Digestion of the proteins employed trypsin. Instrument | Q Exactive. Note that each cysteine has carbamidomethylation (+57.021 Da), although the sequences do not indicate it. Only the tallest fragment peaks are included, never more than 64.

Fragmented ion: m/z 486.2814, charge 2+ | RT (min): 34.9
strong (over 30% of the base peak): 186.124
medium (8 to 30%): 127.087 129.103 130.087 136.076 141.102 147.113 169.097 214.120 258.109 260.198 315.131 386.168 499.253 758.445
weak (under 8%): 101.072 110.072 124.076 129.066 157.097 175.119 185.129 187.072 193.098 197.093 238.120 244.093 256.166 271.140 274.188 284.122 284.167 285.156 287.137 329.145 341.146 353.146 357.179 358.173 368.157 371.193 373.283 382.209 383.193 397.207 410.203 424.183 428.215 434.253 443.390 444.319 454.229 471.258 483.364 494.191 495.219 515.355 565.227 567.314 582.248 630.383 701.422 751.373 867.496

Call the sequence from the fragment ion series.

Given a precursor m/z of 486.2814 and a charge of 2+, the neutral mass equals 970.548 Da.

y ions in order from the C-terminus, measured from water plus a proton (19.018):
y1 147.113: +128.095 = K
y2 260.198: +113.085 = L/I
y3 373.283: +113.085 = L/I
y4 444.319: +71.036 = A
y5 515.355: +71.036 = A
y6 630.383: +115.028 = D
y7 701.422: +71.039 = A
y8 758.445: +57.023 = G
MH+ exceeds the last y ion by 213.11, corresponding to possibly G + R, or N + V (order not shown)

In the b series, reading runs from the N-terminus and begins at a proton (1.007):
b2 214.120: +213.113 = possibly G + R, or N + V (order not shown)
b3 271.140: +57.020 = G

These steps get as far as <213.113>GADAALLK, leaving the gaps open. L = Leu or Ile.

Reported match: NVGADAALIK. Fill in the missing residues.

213.113 Da is NV, whose residues add up to 213.111.
Peptide mass: 970.545 Da (calculated).

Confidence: 99%
Explained peaks:
internal GA-28: 101.072
internal GA: 129.066
y(1)-18: 129.103
y(1)-17: 130.087
y(1): 147.113
internal VG: 157.097
internal AL: 185.129
a(2): 186.124
internal AD: 187.072
b(2)-17: 197.093
b(2): 214.120
internal GAD: 244.093
internal AAL: 256.166
internal ADA: 258.109
y(2): 260.198
b(3): 271.140
internal GADA: 315.131
internal ADAA: 329.145
internal DAAL: 371.193
y(3): 373.283
y(4): 444.319
y(5): 515.355
b(7)-17: 582.248
y(6): 630.383
y(7): 701.422
y(8): 758.445